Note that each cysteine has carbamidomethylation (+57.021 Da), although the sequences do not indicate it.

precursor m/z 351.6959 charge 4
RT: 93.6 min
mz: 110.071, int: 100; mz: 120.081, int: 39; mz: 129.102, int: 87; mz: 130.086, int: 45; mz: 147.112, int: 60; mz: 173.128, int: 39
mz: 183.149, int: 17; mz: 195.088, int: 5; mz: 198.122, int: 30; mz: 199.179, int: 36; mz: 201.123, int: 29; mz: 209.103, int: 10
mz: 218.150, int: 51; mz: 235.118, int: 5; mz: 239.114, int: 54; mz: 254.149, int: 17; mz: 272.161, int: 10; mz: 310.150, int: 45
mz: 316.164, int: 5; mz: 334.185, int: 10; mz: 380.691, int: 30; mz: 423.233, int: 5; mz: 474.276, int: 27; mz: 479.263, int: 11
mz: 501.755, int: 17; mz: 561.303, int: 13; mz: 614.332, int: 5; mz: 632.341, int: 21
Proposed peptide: THAIEAHIEALAK
Match confidence: about even
Not ruled out: THAIEAHLEALAK (about even)
These differ only by I and L, which have the same mass.
Annotation (first sequence): 147.112 -> y1 +K, 218.150 -> y2 +A, 239.114 -> b2 +TH, 310.150 -> b3 +A, 423.233 -> b4 +I, 380.691 -> b7++ +EAH, 501.755 -> b9++ +IE, 129.102 -> y1-H2O, 130.086 -> y1-NH3, 201.123 -> y2-NH3, 209.103 -> HA internal, 110.071 -> immonium H

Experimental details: Species of origin: Pseudomonas putida KT2440. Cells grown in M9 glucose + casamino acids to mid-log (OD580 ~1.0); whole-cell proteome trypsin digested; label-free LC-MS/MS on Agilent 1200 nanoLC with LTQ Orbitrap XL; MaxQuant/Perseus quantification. The sample: strain: PaW85 (KT2440 isogenic); material: whole cells; genotype: rluA deletion; medium: M9 glucose + casamino acids; time: mid-log phase. Protease used: trypsin. Tandem mass spectra were obtained on LTQ Orbitrap XL.